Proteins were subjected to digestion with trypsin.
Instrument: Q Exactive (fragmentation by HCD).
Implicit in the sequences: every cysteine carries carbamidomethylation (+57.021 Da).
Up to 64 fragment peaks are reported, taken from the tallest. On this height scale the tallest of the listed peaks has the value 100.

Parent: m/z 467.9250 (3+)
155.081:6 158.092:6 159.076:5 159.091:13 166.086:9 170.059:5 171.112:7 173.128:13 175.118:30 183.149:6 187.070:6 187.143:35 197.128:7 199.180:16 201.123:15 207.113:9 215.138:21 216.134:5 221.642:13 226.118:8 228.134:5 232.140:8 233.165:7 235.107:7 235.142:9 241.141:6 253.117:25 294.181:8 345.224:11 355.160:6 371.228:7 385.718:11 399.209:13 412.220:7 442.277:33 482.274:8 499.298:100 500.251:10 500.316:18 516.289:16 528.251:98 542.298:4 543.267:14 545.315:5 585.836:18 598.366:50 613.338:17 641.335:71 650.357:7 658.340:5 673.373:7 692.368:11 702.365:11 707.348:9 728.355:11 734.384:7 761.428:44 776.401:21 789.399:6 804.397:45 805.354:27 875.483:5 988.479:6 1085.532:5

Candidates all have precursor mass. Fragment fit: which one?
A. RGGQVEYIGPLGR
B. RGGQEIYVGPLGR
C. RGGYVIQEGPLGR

B
A count of matched b and y ions gives 7 for A, 12 for B and 6 for C.

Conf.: firm, 99%
Peak annotations: 155.081 GP internal, 158.092 y(1)-17, 171.112 LG internal, 175.118 y(1), 221.642 y(4)^2, 232.140 y(2), 345.224 y(3), 399.209 b(4), 442.277 y(4), 482.274 y(5)-17, 499.298 y(5), 528.251 b(5), 598.366 y(6), 613.338 a(6), 641.335 b(6), 761.428 y(7), 776.401 a(7), 804.397 b(7)